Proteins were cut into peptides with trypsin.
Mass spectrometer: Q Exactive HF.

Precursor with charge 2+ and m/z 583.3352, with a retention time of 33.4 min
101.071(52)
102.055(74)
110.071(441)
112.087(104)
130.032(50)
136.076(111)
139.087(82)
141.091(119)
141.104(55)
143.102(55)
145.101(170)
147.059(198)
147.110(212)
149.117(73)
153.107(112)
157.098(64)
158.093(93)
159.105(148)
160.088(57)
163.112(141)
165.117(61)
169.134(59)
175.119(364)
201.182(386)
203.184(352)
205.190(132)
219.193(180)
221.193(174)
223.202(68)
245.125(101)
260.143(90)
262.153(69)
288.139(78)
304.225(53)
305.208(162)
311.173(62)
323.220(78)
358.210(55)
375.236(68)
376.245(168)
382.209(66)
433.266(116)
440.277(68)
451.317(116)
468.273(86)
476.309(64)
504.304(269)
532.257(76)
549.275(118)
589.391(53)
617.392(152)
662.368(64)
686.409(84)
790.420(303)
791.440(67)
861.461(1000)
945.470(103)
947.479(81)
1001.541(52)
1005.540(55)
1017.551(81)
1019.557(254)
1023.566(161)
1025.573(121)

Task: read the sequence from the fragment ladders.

Precursor m/z 583.3352 at 2+ works out to 1164.656 Da neutral mass.

From a start of water plus a proton (19.018), the y ions read from the C-terminal end:
y1 175.119: +156.101 = R
y2 262.153: +87.034 = S
y3 375.236: +113.083 = L/I
y? 549.275: +174.039 = residues left unassigned
y? 662.368: +113.093 = L/I
y? 790.420: +128.052 = a gap consistent with Q, or A + G
End of the y ladder to MH+: 375.24 = A with the terminal +304.21

Beginning at a proton (1.007), read the b ions from the N-terminus:
b1 376.245: +375.238 = A with the terminal +304.21
b2 433.266: +57.021 = G
b3 504.304: +71.038 = A
b4 617.392: +113.088 = L/I
b? 791.440: +174.048 = a gap consistent with S + S
Remaining mass between the last b ion and MH+ - H2O: 356.21 = residues left unassigned

So far the sequence reads [+304.2054]-AGAL{174.048}LSR, with masses in place of the unread parts. Mass does not tell L from I, so L stands for either.

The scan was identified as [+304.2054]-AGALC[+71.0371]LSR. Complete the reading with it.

174.048 = C[+71.0371] (calculated 174.046)
Its calculated mass is 1164.659 Da, and the precursor gives 1164.656.

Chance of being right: 90%
Annotated peaks:
175.119 y1
262.153 y2
375.236 y3
549.275 y4
662.368 y5
790.420 y7
376.245 b1
433.266 b2
504.304 b3
617.392 b4
791.440 b5
158.093 y1-NH3
245.125 y2-NH3
358.210 y3-NH3
532.257 y4-NH3
476.309 a3
112.087 immonium R-NH3